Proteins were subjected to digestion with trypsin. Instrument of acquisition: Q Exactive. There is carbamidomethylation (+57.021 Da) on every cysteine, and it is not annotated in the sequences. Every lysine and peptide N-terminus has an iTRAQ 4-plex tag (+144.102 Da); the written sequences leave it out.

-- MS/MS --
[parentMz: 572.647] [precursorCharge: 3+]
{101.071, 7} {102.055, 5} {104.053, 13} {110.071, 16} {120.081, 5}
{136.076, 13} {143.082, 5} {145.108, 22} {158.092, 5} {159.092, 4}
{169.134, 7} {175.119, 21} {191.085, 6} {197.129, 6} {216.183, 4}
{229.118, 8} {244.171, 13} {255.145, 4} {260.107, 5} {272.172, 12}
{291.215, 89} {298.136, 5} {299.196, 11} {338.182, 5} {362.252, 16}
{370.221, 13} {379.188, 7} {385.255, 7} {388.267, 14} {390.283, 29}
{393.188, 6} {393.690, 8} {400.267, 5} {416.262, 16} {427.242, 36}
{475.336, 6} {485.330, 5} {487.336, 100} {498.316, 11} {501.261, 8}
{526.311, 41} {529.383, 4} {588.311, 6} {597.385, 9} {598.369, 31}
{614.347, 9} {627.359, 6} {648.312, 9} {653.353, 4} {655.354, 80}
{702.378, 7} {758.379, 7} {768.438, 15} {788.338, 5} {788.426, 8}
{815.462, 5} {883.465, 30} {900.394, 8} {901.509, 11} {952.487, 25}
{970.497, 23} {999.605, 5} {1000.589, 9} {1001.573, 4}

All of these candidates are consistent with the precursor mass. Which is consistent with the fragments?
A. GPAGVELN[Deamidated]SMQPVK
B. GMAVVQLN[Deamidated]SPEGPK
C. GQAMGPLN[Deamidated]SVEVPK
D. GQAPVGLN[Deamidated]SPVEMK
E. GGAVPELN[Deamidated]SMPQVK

A - GPAGVELN[Deamidated]SMQPVK.

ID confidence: near certain, 99%
Fragment annotation: y1 (291.22), y2 (390.28), y3 (487.34), y3++ (244.17), b3 (370.22), b4 (427.24), b5 (526.31), b6 (655.35), b7 (768.44), b8 (883.47), b9 (970.50), y4-H2O (597.39), y4-NH3 (598.37), y6-H2O (815.46), b9-H2O (952.49), a5 (498.32), a6 (627.36), internal PV-CO (169.13), internal PV (197.13), internal VE (229.12), internal MQ (260.11), Imm-Q (101.07), Imm-E (102.06), Imm-M (104.05), cleaved tag (145.11)